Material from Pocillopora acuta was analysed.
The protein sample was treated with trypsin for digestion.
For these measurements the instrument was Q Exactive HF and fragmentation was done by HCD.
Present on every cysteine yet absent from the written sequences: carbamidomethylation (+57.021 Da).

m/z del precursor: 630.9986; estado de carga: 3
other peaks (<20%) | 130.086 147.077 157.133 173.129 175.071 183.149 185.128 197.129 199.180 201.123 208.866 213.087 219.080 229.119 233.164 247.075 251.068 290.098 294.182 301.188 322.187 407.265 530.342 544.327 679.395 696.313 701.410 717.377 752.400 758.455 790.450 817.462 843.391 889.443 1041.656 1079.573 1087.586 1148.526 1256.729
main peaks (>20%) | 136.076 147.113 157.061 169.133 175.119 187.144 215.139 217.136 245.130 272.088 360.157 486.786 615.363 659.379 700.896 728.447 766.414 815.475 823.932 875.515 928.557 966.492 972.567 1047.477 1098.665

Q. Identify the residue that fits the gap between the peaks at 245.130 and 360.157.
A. Peak-to-peak difference 115.027; matches aspartate (D), residue mass 115.027.

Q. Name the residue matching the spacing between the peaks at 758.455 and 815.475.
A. The spacing comes out at 57.020. That corresponds to glycine (G), residue mass 57.021.

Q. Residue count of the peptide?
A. The peptide has 18 residues.

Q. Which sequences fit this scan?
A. IMDMGSGTGLLGVELNKR (prob. 99%)

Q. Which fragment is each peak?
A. 815.48 -> y7 | 217.14 -> a2 | 928.56 -> y8 | 659.38 -> y5 | 360.16 -> b3 | 1098.67 -> y10 | 245.13 -> b2 | 823.93 -> y16 2+ | 175.12 -> y1 | 700.90 -> y14 2+ | 766.41 -> y15 2+ | 530.34 -> y4 | 889.44 -> y17 2+ | 758.46 -> y6 | 1256.73 -> y12 | 1041.66 -> y9

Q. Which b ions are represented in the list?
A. b2 and b3.

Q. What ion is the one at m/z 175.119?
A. What appears at m/z 175.119 is y1, namely the last residue (R), charge 1+.